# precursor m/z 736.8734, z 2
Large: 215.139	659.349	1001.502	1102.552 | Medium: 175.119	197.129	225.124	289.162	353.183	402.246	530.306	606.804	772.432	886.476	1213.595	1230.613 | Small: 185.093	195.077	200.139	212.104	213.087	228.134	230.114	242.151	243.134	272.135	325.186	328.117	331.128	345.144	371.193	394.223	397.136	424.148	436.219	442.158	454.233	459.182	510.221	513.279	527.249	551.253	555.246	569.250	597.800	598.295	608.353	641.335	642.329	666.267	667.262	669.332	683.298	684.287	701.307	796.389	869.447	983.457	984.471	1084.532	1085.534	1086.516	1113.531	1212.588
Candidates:
- EIQTDNIEQINR (very high)
Modified residues: none
Molecular formula: C60H101N19O24
Theoretical neutral mass: 1471.7267 Da
Error: +3.8 ppm
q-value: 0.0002
Neutral mass: 1471.732 Da
Stretches of unproven order: E1-I2
Fragment matches: 175.119 = y1, 200.139 = int(NI-CO), 212.104 = int(QT-H2O), 215.139 = a2, 225.124 = b2-H2O, 228.134 = int(NI), 230.114 = int(QT), 242.151 = int(IQ), 243.134 = b2, 272.135 = y2-NH3, 289.162 = y2, 331.128 = int(TDN), 345.144 = int(QTD), 353.183 = b3-H2O, 371.193 = b3, 402.246 = y3, 454.233 = b4-H2O, 459.182 = int(QTDN), 513.279 = y4-NH3, 530.306 = y4, 606.804 = y10-H2O++, 641.335 = y5-H2O, 659.349 = y5, 683.298 = b6-H2O, 684.287 = b6-NH3, 701.307 = b6, 772.432 = y6, 796.389 = b7-H2O, 869.447 = y7-NH3, 886.476 = y7, 984.471 = y8-NH3, 1001.502 = y8, 1084.532 = y9-H2O, 1085.534 = y9-NH3, 1102.552 = y9, 1212.588 = y10-H2O, 1230.613 = y10

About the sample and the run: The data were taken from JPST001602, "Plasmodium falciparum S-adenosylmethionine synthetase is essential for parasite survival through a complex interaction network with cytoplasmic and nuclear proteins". The sample: organism: Plasmodium falciparum; strain: NF54; extract: streptavidin pull-down of biotinylated proteins; method: nanoLC-MS/MS Orbitrap Exploris 480 DDA positive mode. The proteins had been digested by trypsin. Peptide fragmentation: HCD.